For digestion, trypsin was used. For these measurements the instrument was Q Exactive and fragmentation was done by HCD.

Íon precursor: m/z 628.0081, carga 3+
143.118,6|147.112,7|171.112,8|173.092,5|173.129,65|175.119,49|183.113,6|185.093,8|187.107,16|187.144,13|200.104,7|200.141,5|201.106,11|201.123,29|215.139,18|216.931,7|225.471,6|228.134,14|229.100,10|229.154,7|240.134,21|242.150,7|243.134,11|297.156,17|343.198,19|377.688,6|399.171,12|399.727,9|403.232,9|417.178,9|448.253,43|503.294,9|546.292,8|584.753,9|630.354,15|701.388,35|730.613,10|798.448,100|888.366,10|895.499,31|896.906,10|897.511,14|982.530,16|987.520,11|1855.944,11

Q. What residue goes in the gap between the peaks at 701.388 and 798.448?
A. The gap equals 97.060 and corresponds to proline (P), which has a residue mass of 97.053.

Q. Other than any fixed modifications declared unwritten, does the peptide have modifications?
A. None.

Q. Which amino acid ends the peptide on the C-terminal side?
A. R, that is, arginine.

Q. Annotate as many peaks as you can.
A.
173.13 → a2
175.12 → y1
183.11 → b2-H2O
185.09 → int(SP)
200.10 → int(AQ)
200.14 → int(QV-CO)
201.11 → int(PM-CO)
201.12 → b2
215.14 → int(LE-CO)
228.13 → int(QV)
229.10 → int(PM)
243.13 → int(LE)
297.16 → int(PAQ)
399.73 → y7++
403.23 → y3
417.18 → int(PMTS)
448.25 → y8++
630.35 → y5
701.39 → y6
798.45 → y7
895.50 → y8
982.53 → y9
987.52 → b9

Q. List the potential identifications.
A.
1. SLLEKPMTSPPAQVIDR (very high)

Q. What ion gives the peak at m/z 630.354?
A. It is y5 at m/z 630.354: the last 5 residues (QVIDR), charge 1+.

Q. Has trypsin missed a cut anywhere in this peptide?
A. There are none.

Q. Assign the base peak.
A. m/z 798.448 is labelled y7, which refers to the last 7 residues (PAQVIDR), charge 1+.

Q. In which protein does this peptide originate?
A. Phosphoinositide phospholipase C (MMYC01_210323, A0A175VPV6), residues 88 to 104.